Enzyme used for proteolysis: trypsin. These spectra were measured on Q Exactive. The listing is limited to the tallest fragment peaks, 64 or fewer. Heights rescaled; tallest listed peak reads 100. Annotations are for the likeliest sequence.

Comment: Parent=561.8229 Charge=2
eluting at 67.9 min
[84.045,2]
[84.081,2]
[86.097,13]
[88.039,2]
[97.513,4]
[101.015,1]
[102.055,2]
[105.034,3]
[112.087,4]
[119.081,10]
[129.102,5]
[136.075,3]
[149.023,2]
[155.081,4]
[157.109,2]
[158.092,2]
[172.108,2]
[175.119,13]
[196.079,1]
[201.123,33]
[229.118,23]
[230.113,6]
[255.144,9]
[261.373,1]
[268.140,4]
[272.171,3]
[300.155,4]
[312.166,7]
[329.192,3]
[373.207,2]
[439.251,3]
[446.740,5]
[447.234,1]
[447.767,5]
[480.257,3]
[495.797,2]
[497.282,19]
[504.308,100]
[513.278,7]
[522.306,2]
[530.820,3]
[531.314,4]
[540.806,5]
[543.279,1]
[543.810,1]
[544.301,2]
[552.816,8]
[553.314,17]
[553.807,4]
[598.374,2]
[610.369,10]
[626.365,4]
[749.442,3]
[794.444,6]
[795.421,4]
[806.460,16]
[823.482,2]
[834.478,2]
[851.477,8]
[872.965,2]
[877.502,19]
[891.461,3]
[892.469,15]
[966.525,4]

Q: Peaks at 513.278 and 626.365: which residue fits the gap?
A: Gap of 113.087 observed, consistent with residue mass 113.084 for leucine or isoleucine (L/I).

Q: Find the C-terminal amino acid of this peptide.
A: Arginine, written R.

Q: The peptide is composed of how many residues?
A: Residues: 11.

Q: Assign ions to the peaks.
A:
y10++	504.308
a2+	201.123
b2+	229.118
y5+	497.282
y9-NH3+	877.502
prec-NH3++	553.314
y8-NH3+	806.460
imm L/I	86.097
y1+	175.119
y6+	610.369
y2-NH3+	255.144
b9+	851.477
prec-H2O++	552.816
b5+	513.278
y3-NH3+	312.166
b8+	794.444
y9++	447.767
b3+	300.155
imm R-NH3	112.087
int(GP)	155.081
b6+	626.365
y9-NH3++	439.251
y3+	329.192
y5-NH3+	480.257
y7-NH3+	749.442
y2+	272.171
y1-NH3+	158.092
y1-H2O+	157.109
y10-NH3++	495.797
a1+	88.039
y8+	823.482

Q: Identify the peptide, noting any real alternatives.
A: DLAGRLPAGPR
Certainty: 0.99
Runners-up: none close